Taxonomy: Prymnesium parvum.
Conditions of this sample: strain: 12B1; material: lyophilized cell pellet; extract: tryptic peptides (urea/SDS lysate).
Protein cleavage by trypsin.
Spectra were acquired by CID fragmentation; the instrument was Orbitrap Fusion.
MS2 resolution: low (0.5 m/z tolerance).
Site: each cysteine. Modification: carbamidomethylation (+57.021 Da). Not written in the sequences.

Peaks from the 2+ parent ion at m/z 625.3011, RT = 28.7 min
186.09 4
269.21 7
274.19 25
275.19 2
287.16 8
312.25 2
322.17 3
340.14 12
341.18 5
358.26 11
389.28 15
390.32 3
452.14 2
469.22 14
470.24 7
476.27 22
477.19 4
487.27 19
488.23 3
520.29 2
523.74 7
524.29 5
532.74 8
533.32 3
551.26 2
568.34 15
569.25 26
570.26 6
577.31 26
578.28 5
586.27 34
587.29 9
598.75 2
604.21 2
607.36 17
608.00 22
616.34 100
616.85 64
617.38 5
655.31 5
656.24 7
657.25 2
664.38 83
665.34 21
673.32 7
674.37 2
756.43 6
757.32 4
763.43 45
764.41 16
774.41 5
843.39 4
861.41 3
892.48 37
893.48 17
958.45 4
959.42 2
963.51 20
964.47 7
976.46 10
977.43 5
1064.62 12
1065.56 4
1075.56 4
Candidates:
- ANTAEVSTSDVR 99%
Calculated monoisotopic mass: 1248.5946 Da; Precursor error: -5.6 ppm; Intensity explained: 81%; From protein: Uncharacterized protein (AB1Y20_008974, A0AB34K2I1); Residues: 15-26; Protein's organism: Prymnesium parvum
Annotated peaks: prec-H2O^2 616.34; y_6 664.38; y_7 763.43; y_8 892.48; b_6 586.27; b_6-NH3 569.25; y_5 577.31; y_2 274.19; y_4 476.27; y_6+i 665.34; y_9 963.51; b_5 487.27; y_8+i 893.48; y_7+i 764.41; b_6-H2O 568.34; y_3 389.28; b_5-H2O 469.22; y_10 1064.62; b_4-H2O 340.14; b_4 358.26; b_10 976.46; b_6+i 587.29; b_3 287.16; y_9+i 964.47; b_3-H2O 269.21; b_7 673.32; b_7-NH3 656.24; b_8-H2O 756.43; b_6-NH3+i 570.26; b_7-H2O 655.31; b_10+i 977.43; y_5+i 578.28; b_8 774.41; y_4+i 477.19; b_2 186.09; y_10+i 1065.56; b_11 1075.56; b_10-H2O 958.45; b_9-H2O 843.39; b_9 861.41; b_5+i 488.23; y_3+i 390.32; b_7+i 674.37; b_7-NH3+i 657.25